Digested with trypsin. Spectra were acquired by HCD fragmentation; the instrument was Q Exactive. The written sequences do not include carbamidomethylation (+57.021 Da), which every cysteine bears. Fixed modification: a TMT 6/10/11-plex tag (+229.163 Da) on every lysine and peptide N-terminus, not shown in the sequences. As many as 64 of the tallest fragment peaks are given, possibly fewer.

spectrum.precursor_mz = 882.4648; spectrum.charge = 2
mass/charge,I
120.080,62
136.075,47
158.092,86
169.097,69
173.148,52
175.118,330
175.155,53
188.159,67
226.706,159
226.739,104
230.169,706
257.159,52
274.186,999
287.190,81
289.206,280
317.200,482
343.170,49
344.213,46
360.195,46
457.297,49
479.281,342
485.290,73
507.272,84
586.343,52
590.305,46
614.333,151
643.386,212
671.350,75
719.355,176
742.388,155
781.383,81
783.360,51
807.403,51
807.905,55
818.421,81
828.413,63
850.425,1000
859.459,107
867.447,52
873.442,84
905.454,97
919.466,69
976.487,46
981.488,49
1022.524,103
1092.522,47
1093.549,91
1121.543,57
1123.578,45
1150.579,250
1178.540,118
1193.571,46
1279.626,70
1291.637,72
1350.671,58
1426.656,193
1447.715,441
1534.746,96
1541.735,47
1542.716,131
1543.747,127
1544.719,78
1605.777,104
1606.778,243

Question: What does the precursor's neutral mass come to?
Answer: 1762.915 Da = 2 × (m/z − 1.00728).

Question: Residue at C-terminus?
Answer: R, that is, arginine.

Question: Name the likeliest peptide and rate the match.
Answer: {"SPAEGAYSEGLLNAR": "90%"}

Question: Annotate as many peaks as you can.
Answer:
imm(Y) 136.08
y1-17 158.09
y1 175.12
tag ion 230.17
a1 289.21
b1 317.20
y3-17 343.17
y3 360.20
a3 457.30
b3 485.29
a4 586.34
b4 614.33
y6 643.39
b5 671.35
b6 742.39
y8 859.46
precursor-18^2 873.44
b7 905.45
y9 1022.52
y10 1093.55
b9 1121.54
y11 1150.58
b10 1178.54
y12 1279.63
b11 1291.64
y13 1350.67
y14 1447.72

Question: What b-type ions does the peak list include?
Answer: b1, b3, b4, b5, b6, b7, b9, b10 and b11.

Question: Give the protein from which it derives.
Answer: (thale cress) hypothetical protein (AN1_LOCUS6189, A0A654EN28), residues 121 to 135 (other genes whose proteins hold it: 1).

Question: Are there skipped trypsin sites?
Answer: None present.

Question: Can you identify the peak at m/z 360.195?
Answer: m/z 360.195 corresponds to y3, i.e. the last 3 residues (NAR), charge 1+.